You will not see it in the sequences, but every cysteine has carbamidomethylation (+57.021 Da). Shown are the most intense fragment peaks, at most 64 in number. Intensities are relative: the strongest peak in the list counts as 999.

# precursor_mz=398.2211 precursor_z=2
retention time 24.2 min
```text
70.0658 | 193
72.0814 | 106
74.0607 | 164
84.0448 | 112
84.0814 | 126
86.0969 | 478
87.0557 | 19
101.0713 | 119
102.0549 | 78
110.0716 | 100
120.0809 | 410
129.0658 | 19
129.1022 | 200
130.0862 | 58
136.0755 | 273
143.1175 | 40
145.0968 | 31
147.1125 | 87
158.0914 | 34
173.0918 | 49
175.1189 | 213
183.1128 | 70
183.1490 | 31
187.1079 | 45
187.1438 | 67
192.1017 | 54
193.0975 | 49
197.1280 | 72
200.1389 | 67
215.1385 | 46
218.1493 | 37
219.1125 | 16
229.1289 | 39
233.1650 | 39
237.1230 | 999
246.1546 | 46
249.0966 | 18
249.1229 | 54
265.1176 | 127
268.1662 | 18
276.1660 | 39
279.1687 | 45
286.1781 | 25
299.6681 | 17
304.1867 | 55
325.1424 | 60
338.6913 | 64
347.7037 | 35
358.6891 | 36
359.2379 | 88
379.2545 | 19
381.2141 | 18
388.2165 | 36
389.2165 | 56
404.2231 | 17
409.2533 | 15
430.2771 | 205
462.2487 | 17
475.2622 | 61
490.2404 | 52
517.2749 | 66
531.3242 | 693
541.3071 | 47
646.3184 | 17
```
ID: TYTALAR [99%]
Calculated mass: 794.4287 Da | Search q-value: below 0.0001 | Order not shown by the fragments: T1-Y2
Annotated peaks:
```text
70.0658 | 193 = n/a
72.0814 | 106 = n/a
74.0607 | 164 = a1
84.0448 | 112 = n/a
84.0814 | 126 = n/a
86.0969 | 478 = immonium L/I
87.0557 | 19 = n/a
101.0713 | 119 = n/a
102.0549 | 78 = n/a
110.0716 | 100 = n/a
120.0809 | 410 = n/a
129.0658 | 19 = n/a
129.1022 | 200 = n/a
130.0862 | 58 = n/a
136.0755 | 273 = immonium Y
143.1175 | 40 = n/a
145.0968 | 31 = internal TA-CO
147.1125 | 87 = n/a
158.0914 | 34 = y1-NH3
173.0918 | 49 = internal TA
175.1189 | 213 = y1
183.1128 | 70 = n/a
183.1490 | 31 = n/a
187.1079 | 45 = n/a
187.1438 | 67 = n/a
192.1017 | 54 = n/a
193.0975 | 49 = n/a
197.1280 | 72 = n/a
200.1389 | 67 = n/a
215.1385 | 46 = n/a
218.1493 | 37 = n/a
219.1125 | 16 = n/a
229.1289 | 39 = y2-NH3
233.1650 | 39 = n/a
237.1230 | 999 = a2
246.1546 | 46 = y2
249.0966 | 18 = n/a
249.1229 | 54 = n/a
265.1176 | 127 = b2
268.1662 | 18 = internal TAL-H2O
276.1660 | 39 = n/a
279.1687 | 45 = n/a
286.1781 | 25 = internal TAL
299.6681 | 17 = n/a
304.1867 | 55 = n/a
325.1424 | 60 = n/a
338.6913 | 64 = y6-H2O^2+
347.7037 | 35 = n/a
358.6891 | 36 = n/a
359.2379 | 88 = y3
379.2545 | 19 = n/a
381.2141 | 18 = n/a
388.2165 | 36 = n/a
389.2165 | 56 = precursor-H2O^2+
404.2231 | 17 = n/a
409.2533 | 15 = n/a
430.2771 | 205 = y4
462.2487 | 17 = n/a
475.2622 | 61 = n/a
490.2404 | 52 = n/a
517.2749 | 66 = n/a
531.3242 | 693 = y5
541.3071 | 47 = n/a
646.3184 | 17 = n/a
```

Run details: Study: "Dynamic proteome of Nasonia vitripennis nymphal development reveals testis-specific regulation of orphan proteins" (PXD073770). Taxonomy: Nasonia vitripennis. Digestion was done with trypsin. MS/MS acquired on Q Exactive HF.